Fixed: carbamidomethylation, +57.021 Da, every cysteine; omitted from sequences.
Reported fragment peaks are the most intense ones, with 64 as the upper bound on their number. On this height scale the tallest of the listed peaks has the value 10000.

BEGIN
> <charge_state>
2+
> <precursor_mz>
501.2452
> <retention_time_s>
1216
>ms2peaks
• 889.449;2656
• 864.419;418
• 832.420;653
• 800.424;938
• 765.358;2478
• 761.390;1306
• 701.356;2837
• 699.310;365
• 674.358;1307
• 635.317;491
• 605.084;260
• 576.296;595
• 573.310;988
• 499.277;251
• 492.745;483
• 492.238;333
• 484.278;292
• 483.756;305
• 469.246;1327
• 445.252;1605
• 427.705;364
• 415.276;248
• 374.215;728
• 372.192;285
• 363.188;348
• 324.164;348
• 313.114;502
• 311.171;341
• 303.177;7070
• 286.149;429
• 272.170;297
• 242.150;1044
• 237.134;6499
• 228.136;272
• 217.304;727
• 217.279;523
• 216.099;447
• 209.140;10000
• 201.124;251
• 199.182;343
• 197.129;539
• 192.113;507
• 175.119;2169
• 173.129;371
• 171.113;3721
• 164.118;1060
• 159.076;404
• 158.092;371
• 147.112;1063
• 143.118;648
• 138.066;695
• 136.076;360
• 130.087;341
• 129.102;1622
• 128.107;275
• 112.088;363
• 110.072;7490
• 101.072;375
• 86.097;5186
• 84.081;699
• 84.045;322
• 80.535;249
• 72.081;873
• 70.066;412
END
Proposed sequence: HVSLM(ox)DQR
Probability: 98%
PTMs: oxidation on M5; Molecular formula: C40H68N14O14S; Theoretical neutral mass: 1000.4760 Da; Error: -0.2 ppm; Stretches of unproven order: L4-D6
Annotation: 72.081 [imm(V)], 84.045 [imm(Q-17)], 86.097 [imm(L/I)], 101.072 [imm(Q)], 110.072 [imm(H)], 112.088 [imm(R-17)], 158.092 [y1-17], 173.129 [internal SL-28], 175.119 [y1], 201.124 [internal SL], 209.140 [a2], 237.134 [b2], 286.149 [y2-17], 303.177 [y2], 324.164 [b3], 469.246 [p-64^2], 492.238 [p-18^2], 635.317 [b6-64], 699.310 [b6], 701.356 [y6-64], 765.358 [y6], 800.424 [y7-64], 864.419 [y7]

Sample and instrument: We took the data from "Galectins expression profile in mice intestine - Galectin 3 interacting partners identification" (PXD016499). The sample was prepared from Mus musculus. Sample details: strain: C57BL/6; material: jejunum enterocytes. Digestion protease: trypsin. Fragmentation method: HCD.